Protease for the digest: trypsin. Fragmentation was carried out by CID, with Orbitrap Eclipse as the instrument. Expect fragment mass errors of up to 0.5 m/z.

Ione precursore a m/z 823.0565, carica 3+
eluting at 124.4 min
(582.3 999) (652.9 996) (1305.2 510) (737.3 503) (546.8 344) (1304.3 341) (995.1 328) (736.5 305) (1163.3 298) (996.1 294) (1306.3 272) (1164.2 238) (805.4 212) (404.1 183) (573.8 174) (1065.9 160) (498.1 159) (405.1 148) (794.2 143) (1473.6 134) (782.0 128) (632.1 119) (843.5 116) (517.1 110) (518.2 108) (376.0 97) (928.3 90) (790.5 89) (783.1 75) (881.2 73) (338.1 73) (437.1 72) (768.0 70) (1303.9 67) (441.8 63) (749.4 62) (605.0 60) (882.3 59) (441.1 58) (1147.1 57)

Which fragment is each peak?
338.1 = y2 +YR; 437.1 = y3 +V; 782.0 = y6 +PTF; 1304.3 = y10; 737.3 = y12(2+) +PA; 794.2 = y13(2+) +N; 768.0 = b5; 881.2 = b6 +L; 441.1 = b6(2+); 995.1 = b7 +N; 498.1 = b7(2+); 1163.3 = b9 +PA; 582.3 = b9(2+); 843.5 = b13(2+); 1065.9 = b17(2+); 1147.1 = b18(2+) +Y; 546.8 = y8(2+) or b8(2+); 652.9 = y10(2+) or b4; 783.1 = y6 M+1; 1164.2 = b9 M+1

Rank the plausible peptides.
[+304.2071]-M[+15.9949]SGGDLNPAPDYM[+15.9949]PTFVYR
Confidence: high, 99%
Lower-ranked matches: none close